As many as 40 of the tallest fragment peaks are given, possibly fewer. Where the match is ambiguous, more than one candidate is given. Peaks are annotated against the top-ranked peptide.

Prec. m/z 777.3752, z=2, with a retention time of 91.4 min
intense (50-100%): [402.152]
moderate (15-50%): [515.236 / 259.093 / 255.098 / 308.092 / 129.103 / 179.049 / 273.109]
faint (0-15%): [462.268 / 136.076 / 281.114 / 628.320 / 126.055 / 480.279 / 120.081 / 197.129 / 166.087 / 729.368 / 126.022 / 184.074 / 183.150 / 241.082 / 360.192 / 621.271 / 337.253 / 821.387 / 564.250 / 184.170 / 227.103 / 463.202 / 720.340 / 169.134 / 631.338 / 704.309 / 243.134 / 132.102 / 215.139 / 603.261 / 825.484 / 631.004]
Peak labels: 273.109 b2 +[Acetyl]-TE; 402.152 b3 +E; 515.236 b4 +L; 628.320 b5 +I; 729.368 b6 +T; 255.098 b2-H2O; 169.134 int PV-CO; 197.129 int PV; 215.139 int IT; 241.082 int EE-H2O; 243.134 int EL; 259.093 int EE; 360.192 int PVY; 463.202 int PVYC; 564.250 int PVYCT; 621.271 int PVYCTG; 136.076 Y immonium
Top candidate: [Acetyl]-TEELITPVYCTGVS - highly likely, 90%
Formula: C68H108N14O25S | Calculated mass: 1552.7331 Da | Error: +1.8 ppm | Backbone bonds with an ion: 5 of 13 | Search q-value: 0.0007 | From protein: Calpain-1 catalytic subunit (Capn1, O35350) | Position in protein: 2-15 | Species: Mus musculus | Order not shown by the fragments: T1-E2, P7-S14

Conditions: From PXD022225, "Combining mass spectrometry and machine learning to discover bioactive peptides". Sampled organism(s): Mus musculus. The peptides were measured without protease digestion. Frag. method: HCD.